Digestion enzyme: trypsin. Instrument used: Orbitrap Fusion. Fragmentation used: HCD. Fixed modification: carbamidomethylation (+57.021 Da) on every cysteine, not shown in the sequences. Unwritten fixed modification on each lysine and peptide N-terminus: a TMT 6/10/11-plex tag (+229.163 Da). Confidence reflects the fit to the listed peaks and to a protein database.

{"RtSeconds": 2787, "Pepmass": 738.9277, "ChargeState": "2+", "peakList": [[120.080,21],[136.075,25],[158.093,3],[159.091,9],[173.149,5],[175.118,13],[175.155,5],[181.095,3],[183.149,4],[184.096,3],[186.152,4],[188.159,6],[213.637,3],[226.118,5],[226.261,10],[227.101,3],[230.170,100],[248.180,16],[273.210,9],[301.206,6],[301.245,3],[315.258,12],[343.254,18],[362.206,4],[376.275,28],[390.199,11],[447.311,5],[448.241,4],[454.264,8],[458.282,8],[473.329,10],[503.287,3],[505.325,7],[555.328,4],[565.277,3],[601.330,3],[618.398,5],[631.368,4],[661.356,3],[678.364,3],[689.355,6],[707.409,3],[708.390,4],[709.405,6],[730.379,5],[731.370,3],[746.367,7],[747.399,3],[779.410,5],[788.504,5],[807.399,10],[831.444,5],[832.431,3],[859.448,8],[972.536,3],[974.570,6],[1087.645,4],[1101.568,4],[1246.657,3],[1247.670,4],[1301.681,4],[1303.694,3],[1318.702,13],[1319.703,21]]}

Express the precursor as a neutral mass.
Subtract 1.00728 from the m/z and multiply the result by 2: 1475.841 Da.

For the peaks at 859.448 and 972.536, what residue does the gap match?
The match is leucine or isoleucine (L/I): gap 113.088, residue mass 113.084.

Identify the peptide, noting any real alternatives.
CLGEGILEK, probability 0.99

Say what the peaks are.
376.28 (y1), 505.33 (y2), 618.40 (y3), 788.50 (y5), 974.57 (y7), 1087.65 (y8), 390.20 (b1), 503.29 (b2), 689.36 (b4), 746.37 (b5), 859.45 (b6), 972.54 (b7), 1101.57 (b8), 362.21 (a1), 230.17 (whole tag)

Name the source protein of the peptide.
Kinesin-like protein KIF13A (KIF13A, Q9H1H9), residues 81 to 89.

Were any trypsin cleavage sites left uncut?
No site was missed.

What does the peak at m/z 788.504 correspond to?
For m/z 788.504, the assignment is y5: the last 5 residues (GILEK), charge 1+.

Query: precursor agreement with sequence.
Calculation gives m/z 738.9284, hence an error of -1.0 ppm.